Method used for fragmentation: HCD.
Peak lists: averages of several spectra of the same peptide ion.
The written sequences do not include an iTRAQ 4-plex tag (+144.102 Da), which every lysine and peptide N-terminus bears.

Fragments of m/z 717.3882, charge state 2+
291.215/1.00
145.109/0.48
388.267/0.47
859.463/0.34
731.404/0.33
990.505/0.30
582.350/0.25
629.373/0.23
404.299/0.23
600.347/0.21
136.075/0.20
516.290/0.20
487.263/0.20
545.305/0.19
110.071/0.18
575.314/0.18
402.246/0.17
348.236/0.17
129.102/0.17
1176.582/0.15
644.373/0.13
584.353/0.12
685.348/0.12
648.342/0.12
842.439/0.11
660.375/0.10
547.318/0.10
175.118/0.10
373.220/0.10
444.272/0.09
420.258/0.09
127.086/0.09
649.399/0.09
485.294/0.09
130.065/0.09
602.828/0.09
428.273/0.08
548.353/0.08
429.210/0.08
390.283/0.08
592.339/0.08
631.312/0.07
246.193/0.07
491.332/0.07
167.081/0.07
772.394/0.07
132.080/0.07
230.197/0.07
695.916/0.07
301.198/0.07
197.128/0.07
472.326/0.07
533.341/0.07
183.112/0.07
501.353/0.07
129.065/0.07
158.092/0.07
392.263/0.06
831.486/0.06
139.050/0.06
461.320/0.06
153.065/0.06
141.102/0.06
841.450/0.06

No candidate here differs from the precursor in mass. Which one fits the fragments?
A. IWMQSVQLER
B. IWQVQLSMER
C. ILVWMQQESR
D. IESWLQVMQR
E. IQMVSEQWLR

Answer A: IWMQSVQLER. Matches (b and y ions) = 9 for A, 4 for B, 2 for C, 2 for D and 3 for E.

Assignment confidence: very strong
Ions assigned:
145.109	tag ion
158.092	y1-NH3
175.118	y1
230.197	a1
444.272	b2
545.305	y4
547.318	a3
575.314	b3
644.373	y5
731.404	y6
772.394	b5-H2O
841.450	y7-H2O
842.439	y7-NH3
859.463	y7
990.505	y8
1176.582	y9